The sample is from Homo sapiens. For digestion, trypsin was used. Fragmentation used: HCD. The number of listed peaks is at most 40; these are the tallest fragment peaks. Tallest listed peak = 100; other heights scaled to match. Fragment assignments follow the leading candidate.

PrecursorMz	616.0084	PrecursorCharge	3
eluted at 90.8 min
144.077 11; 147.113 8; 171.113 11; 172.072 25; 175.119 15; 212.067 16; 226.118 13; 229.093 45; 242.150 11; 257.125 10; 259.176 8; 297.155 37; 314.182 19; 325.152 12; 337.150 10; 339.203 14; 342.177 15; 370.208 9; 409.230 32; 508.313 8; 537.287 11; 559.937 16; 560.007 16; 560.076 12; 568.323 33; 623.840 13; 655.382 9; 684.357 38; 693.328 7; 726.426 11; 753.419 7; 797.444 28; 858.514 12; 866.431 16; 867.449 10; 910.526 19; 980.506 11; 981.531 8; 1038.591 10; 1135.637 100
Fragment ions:
y1+: 175.119
y3+: 409.230
y4+: 537.287
y5+: 684.357
y6+: 797.444
y7+: 910.526
y8+: 1038.591
y9+: 1135.637
y9++: 568.323
b1+: 172.072
b2+: 229.093
b3+: 342.177
y10-NH3++: 623.840
b2-NH3+: 212.067
b3-NH3+: 325.152
a1+: 144.077
a3+: 314.182
int GI: 171.113
int QP: 226.118
int QL: 242.150
int GAQ: 257.125
int AQP: 297.155
int PQL: 339.203
int LGAQ: 370.208
Putative IDs:
1. (+43.01)-QGILGAQPQLIFQPHR - secure, 99%
PTMs: carbamylation on the N-terminus; Molecular formula: C83H132N26O22; Calculated monoisotopic mass: 1845.0010 Da; Mass error: +1.3 ppm; Bond coverage: 11 of 15; Observed mass: 1845.003 Da; Order not fixed by the main ion series: L4-Q7, P14-H15